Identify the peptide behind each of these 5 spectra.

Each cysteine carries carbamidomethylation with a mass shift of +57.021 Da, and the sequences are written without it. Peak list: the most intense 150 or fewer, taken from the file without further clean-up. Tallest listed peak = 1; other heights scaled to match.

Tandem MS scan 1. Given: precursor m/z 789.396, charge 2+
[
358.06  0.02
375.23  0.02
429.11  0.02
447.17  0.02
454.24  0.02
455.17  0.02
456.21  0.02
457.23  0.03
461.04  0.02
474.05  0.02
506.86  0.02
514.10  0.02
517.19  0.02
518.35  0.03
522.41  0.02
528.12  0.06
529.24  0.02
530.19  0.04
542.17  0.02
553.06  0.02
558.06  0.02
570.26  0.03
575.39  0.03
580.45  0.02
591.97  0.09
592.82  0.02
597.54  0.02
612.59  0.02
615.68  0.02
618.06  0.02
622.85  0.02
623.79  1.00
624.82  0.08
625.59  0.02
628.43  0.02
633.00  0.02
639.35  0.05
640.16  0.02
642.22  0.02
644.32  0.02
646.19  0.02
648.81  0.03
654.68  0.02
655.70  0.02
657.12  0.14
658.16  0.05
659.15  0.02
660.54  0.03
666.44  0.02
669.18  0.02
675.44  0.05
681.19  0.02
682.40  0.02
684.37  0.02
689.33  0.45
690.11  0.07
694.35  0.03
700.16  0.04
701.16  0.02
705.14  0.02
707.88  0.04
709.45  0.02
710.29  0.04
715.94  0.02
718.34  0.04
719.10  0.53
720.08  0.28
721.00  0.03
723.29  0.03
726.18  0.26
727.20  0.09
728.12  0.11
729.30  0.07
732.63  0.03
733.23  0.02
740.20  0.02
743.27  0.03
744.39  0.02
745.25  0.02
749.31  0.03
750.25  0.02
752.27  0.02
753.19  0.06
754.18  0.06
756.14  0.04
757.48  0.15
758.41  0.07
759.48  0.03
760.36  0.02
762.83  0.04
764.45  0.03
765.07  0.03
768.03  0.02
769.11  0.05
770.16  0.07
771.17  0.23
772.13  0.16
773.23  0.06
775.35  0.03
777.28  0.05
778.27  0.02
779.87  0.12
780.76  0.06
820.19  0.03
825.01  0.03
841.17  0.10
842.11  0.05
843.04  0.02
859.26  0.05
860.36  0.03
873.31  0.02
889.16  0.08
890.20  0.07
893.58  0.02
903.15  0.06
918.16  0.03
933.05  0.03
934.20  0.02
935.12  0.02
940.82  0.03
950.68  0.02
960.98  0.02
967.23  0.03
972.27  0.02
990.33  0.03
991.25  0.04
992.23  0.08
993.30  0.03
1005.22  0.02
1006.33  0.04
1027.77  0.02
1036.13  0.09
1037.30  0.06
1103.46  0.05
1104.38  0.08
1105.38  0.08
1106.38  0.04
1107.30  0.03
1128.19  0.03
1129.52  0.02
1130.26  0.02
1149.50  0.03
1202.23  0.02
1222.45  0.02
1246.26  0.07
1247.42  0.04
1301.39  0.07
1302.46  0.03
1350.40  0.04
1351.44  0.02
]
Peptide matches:
- ISMPIM(ox)VAPTAM(ox)QR, very likely
Peak annotations: {"514.10": "a5+", "623.79": "y11++", "689.33": "y12++ or b6+", "719.10": "y6+", "720.08": "y6+ isotope", "770.16": "b7-H2O+", "841.17": "b8-H2O+", "842.11": "b8-H2O+ isotope", "859.26": "b8+", "860.36": "b8+ isotope", "889.16": "y8+", "1036.13": "y9+", "1037.30": "y9+ isotope"}

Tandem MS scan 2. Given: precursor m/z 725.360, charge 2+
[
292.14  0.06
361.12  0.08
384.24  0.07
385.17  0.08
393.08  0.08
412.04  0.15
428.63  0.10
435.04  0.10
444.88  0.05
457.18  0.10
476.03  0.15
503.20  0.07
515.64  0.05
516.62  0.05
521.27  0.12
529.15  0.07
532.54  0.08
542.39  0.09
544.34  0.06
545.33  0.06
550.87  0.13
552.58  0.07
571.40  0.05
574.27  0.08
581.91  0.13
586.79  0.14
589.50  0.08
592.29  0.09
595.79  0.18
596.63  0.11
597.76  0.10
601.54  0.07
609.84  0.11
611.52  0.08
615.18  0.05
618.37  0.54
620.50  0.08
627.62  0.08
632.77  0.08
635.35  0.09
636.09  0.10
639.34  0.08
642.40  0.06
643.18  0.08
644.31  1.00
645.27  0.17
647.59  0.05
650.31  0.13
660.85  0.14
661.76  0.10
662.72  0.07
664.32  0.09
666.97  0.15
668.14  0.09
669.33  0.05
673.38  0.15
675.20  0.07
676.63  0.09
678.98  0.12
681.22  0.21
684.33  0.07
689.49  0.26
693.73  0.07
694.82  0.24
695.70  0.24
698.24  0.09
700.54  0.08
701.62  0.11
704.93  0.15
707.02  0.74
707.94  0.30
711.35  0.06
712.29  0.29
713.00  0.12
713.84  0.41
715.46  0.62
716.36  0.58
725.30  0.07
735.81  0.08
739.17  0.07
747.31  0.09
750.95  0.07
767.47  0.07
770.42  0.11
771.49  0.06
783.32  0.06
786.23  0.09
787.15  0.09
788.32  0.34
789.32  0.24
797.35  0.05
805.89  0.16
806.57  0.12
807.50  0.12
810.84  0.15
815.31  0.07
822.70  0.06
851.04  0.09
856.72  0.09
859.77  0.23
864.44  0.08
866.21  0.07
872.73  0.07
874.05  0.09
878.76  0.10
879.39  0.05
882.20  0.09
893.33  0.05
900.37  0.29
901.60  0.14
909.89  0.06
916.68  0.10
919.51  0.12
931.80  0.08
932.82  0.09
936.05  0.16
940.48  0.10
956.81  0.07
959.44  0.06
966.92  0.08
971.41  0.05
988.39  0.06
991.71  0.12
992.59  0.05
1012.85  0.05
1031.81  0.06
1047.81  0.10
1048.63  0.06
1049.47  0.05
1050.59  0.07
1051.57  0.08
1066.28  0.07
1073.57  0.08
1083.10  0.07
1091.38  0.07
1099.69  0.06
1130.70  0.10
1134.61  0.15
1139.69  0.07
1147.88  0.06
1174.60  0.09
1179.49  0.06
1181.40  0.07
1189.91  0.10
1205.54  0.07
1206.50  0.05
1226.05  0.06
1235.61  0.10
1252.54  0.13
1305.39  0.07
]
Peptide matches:
- TITSFNAAPADWR, near certain
Peak annotations: {"361.12": "y2+", "385.17": "b4-H2O+", "476.03": "y3+", "618.37": "y11++", "644.31": "y5+", "645.27": "y5+ isotope", "664.32": "b6+", "715.46": "y6+", "786.23": "y7+", "788.32": "b8-H2O+", "806.57": "b8+", "900.37": "y8+", "1134.61": "y10+", "1235.61": "y11+"}

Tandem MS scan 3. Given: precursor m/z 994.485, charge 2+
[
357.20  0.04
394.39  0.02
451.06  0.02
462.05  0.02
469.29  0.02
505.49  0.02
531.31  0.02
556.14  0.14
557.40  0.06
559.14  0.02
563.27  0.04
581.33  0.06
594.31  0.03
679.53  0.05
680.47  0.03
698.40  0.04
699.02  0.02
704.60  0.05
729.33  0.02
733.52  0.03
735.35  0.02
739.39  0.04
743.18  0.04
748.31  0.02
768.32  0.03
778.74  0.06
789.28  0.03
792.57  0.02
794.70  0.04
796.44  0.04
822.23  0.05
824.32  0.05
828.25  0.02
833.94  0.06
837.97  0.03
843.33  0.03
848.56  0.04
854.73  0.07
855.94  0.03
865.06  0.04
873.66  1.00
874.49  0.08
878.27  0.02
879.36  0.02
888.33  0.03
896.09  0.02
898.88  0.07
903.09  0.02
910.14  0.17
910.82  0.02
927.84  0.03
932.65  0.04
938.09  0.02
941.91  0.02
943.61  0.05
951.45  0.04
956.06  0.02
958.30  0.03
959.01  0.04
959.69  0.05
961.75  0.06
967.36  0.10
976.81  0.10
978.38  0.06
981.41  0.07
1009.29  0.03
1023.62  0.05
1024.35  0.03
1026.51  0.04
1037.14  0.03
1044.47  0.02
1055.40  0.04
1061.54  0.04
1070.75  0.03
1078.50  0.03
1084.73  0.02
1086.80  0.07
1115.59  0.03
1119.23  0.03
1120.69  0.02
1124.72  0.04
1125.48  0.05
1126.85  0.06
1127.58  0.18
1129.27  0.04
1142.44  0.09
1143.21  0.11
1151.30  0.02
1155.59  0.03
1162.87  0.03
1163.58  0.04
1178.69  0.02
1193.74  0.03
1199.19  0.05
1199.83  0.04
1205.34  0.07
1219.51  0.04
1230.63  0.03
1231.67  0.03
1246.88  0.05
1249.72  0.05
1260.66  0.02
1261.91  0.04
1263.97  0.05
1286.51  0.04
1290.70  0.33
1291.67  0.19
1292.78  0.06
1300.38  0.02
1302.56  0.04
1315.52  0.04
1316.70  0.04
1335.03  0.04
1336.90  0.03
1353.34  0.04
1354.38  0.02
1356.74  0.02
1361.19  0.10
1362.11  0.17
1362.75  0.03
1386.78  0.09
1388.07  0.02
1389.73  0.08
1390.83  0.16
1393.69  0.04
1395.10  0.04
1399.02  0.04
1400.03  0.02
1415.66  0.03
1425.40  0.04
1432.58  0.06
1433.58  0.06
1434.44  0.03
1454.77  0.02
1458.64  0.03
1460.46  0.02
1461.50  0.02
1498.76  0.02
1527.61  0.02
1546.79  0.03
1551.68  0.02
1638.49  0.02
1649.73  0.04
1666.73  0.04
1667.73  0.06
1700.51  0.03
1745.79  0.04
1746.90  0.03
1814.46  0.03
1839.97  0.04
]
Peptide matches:
- EIPSTAVYEDDLVYAFR, very likely
Peak annotations: {"556.14": "y4+", "581.33": "b6-H2O+", "698.40": "b7+", "873.66": "y15++", "1127.58": "y9+", "1290.70": "y10+", "1291.67": "y10+ isotope", "1389.73": "y11+", "1432.58": "b13+", "1433.58": "b13+ isotope", "1666.73": "b15+", "1745.79": "y15+", "1746.90": "y15+ isotope"}

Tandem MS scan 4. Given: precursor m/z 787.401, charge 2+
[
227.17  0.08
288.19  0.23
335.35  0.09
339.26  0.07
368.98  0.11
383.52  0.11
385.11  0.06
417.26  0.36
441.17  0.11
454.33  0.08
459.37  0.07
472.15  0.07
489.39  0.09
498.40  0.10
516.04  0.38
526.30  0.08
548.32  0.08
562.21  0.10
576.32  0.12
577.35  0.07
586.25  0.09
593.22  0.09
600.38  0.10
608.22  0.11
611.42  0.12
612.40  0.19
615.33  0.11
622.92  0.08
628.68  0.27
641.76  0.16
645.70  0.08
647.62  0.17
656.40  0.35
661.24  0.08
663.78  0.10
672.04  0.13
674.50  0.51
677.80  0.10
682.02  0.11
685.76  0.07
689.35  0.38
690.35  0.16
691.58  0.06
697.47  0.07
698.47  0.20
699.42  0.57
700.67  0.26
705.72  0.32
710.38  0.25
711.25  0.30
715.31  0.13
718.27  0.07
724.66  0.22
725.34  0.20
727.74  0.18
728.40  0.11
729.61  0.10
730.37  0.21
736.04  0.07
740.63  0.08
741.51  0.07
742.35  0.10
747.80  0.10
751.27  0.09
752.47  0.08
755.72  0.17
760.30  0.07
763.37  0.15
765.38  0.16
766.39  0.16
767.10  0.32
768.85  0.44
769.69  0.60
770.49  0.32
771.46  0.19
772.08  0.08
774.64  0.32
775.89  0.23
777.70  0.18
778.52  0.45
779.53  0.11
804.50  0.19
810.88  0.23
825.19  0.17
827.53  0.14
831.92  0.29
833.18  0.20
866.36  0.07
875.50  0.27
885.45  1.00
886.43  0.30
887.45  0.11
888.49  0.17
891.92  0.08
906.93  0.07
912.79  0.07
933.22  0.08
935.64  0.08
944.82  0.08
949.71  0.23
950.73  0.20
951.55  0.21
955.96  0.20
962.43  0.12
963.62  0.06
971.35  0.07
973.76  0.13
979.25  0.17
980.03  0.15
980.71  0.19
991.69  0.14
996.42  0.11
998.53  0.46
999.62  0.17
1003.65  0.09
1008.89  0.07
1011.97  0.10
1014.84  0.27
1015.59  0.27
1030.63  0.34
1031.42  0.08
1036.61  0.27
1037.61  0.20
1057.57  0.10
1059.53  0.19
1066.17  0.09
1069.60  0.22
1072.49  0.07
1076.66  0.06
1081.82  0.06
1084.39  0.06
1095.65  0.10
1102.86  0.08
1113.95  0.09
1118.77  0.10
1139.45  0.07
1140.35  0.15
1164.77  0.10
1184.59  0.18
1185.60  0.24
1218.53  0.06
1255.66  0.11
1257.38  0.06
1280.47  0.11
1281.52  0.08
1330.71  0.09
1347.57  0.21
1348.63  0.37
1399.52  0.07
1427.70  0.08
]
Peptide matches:
- LLYDAIDASNGFFK, near certain
Peak annotations: {"227.17": "b2+", "441.17": "y3+", "498.40": "y4+", "526.30": "y10-H2O++", "548.32": "a5+", "576.32": "b5+", "612.40": "y5+", "674.50": "y12++", "689.35": "b6+", "690.35": "b6+ isotope", "699.42": "y6+", "778.52": "p-H2O++", "804.50": "b7+", "875.50": "b8+", "885.45": "y8+", "886.43": "y8+ isotope", "962.43": "b9+", "963.62": "b9+ isotope", "998.53": "y9+", "999.62": "y9+ isotope", "1059.53": "b10-NH3+", "1069.60": "y10+", "1076.66": "b10+", "1184.59": "y11+", "1347.57": "y12+", "1427.70": "b13+"}

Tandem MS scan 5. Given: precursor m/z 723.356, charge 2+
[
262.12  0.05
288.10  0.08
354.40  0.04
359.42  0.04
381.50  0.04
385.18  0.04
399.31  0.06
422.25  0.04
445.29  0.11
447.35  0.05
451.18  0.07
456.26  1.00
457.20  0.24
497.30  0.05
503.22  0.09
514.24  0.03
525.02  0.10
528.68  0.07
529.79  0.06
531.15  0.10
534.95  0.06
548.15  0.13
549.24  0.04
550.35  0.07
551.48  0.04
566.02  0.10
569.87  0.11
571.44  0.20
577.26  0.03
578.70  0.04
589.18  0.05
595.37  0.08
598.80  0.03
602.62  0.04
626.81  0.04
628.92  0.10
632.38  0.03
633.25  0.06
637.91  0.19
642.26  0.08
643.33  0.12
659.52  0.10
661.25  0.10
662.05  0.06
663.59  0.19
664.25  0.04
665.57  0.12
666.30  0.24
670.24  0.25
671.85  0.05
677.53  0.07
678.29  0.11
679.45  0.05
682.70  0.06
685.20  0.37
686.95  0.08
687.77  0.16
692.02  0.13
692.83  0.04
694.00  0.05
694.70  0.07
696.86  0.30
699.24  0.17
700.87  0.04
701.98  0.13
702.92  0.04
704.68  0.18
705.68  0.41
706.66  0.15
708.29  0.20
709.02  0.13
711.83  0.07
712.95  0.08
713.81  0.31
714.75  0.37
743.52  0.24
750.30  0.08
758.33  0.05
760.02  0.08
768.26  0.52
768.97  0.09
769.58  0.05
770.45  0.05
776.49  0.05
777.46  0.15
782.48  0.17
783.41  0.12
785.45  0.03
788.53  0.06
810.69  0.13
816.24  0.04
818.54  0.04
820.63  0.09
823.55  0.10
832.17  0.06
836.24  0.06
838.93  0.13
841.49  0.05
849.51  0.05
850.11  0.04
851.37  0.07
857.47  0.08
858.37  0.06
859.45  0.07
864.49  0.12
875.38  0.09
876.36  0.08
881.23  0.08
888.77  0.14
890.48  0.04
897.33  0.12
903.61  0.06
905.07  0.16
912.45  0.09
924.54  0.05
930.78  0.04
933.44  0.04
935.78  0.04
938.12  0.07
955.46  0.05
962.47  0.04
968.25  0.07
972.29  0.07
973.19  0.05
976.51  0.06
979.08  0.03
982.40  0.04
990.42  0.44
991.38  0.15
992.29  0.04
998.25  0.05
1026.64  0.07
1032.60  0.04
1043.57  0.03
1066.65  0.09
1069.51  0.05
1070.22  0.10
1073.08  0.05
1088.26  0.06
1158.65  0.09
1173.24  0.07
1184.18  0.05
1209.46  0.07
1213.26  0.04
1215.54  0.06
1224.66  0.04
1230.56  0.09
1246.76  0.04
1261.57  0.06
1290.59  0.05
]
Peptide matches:
- DTANFNLVDPPSR, near certain
Peak annotations: {"262.12": "y2+", "288.10": "b3+", "385.18": "b4-NH3+", "456.26": "y4+", "457.20": "y4+ isotope", "531.15": "b5-H2O+", "571.44": "y5+", "670.24": "y6+", "714.75": "p-H2O++", "758.33": "b7-H2O+", "776.49": "b7+", "857.47": "b8-H2O+", "875.38": "b8+", "897.33": "y8+", "990.42": "b9+", "991.38": "b9+ isotope", "1026.64": "y9-H2O+", "1069.51": "b10-H2O+", "1158.65": "y10+"}

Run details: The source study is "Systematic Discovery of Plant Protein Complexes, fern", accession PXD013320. Species: Ceratopteris richardii. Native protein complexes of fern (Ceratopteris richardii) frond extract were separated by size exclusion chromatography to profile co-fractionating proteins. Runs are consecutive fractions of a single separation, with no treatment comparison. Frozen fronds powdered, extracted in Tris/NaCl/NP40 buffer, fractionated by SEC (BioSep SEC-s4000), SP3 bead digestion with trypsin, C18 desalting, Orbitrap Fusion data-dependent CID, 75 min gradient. Protease used: trypsin. For these measurements the instrument was Orbitrap Fusion. Fragment m/z values are accurate only to about 0.5.